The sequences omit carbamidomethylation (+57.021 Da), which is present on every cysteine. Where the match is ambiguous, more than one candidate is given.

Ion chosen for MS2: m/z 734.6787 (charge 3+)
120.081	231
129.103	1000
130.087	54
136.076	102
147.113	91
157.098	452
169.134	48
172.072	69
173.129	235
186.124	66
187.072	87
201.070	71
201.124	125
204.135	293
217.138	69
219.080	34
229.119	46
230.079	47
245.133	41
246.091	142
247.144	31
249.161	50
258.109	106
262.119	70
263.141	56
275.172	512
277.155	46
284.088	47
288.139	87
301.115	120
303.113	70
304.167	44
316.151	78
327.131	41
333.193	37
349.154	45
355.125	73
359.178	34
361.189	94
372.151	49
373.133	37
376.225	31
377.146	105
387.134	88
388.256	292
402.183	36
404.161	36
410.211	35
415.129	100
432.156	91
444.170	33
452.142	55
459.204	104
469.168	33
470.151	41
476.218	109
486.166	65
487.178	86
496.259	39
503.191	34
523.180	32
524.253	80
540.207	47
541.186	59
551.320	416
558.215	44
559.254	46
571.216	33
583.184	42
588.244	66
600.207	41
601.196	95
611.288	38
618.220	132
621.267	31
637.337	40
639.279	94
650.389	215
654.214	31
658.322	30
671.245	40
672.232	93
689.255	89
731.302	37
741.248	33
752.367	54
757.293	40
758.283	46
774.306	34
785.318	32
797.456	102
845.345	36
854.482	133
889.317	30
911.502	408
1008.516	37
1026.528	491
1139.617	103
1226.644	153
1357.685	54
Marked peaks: 147.113 (y1 +K) | 204.135 (y2 +G) | 275.172 (y3 +A) | 388.256 (y4 +I) | 551.320 (y5 +Y) | 650.389 (y6 +V) | 797.456 (y7 +F) | 854.482 (y8 +G) | 911.502 (y9 +G) | 1026.528 (y10 +D) | 1139.617 (y11 +L) | 1226.644 (y12 +S) | 1357.685 (y13 +M) | 157.098 (b1 +(carb)-I) | 288.139 (b2 +M) | 402.183 (b3 +N) | 459.204 (b4 +G) | 588.244 (b5 +E) | 774.306 (b7 +AD) | 845.345 (b8 +A) | 130.087 (y1-NH3) | 186.124 (y2-H2O) | 1008.516 (y10-H2O) | 571.216 (b5-NH3) | 129.103 (a1) | 172.072 (NG internal) | 173.129 (SL-CO internal) | 187.072 (GE internal) | 201.070 (MS-H2O internal) | 201.124 (SL internal) | 219.080 (MS internal) | 229.119 (LD internal) | 230.079 (DGG internal) | 246.091 (MN internal) | 247.144 (FV internal) | 249.161 (YI-CO internal) | 258.109 (GEA internal) | 262.119 (GGF internal) | 263.141 (VY internal) | 277.155 (YI internal) | 301.115 (NGE internal) | 303.113 (MNG internal) | 304.167 (GFV internal) | 316.151 (SLD internal) | 361.189 (GGFV internal) | 372.151 (NGEA internal) | 376.225 (VYI internal) | 377.146 (DGGF internal) | 410.211 (FVY internal) | 432.156 (MNGE internal) | 120.081 (immonium F) | 136.076 (immonium Y)
Sequence: (carb)-IMNGEADAMSLDGGFVYIAGK, 85%
Mods: carbamylation on the N-terminus
Mass error: +0.4 ppm
Intensity explained: 75%
Cleavages seen: 19 of 20
Protein: Serotransferrin (TF, P02787)
Location: 400-420
Protein's organism: Homo sapiens
Observed mass: 2201.014 Da
Residues whose order the peaks leave open: A6-D7

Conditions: Taxon: Homo sapiens. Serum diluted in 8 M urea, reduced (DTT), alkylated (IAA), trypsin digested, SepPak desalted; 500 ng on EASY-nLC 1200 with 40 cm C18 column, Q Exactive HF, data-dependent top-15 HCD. Conditions of this sample: material: serum; clinical group: HLA-conferred type 1 diabetes risk; time: time of delivery. Proteolytic enzyme: trypsin. Mass spectrometer Q Exactive HF, fragmentation HCD.